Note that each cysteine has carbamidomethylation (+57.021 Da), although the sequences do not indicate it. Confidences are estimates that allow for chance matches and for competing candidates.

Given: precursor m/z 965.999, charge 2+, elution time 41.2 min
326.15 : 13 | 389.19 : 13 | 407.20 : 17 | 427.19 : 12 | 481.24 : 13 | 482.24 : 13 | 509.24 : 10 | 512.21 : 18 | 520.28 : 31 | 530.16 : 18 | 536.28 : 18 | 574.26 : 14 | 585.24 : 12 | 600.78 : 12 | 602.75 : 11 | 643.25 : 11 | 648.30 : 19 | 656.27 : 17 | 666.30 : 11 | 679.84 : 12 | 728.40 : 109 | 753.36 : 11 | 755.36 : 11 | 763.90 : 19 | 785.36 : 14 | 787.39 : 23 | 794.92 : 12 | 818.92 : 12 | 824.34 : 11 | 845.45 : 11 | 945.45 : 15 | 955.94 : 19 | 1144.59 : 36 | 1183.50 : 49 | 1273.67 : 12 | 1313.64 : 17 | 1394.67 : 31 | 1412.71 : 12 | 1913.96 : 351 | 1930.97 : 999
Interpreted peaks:
mz,ion
326.15,b3-H2O
389.19,y3-H2O
407.20,y3
427.19,b4-H2O
520.28,y4
648.30,b12-NH3++
787.39,b7
1144.59,y10
1394.67,b13-NH3
1930.97,precursor
Leading candidate: QNTTVDKPEDAIVIEMK
Reliability: 0.60
Next best: something else (prob. 0.40)
Neutral mass: 1929.983 Da

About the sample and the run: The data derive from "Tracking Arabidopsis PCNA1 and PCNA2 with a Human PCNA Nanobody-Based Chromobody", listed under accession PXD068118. Sampled organism(s): Arabidopsis thaliana. Sample conditions: material: flower buds; genotype: pPCNA1-PCNA1-TagRFP expressing; treatment: pull-down with RFP-Trap; extract: formaldehyde cross-linked RFP-Trap immunoprecipitate. The digestion used trypsin. Acquisition instrument: timsTOF Pro 2.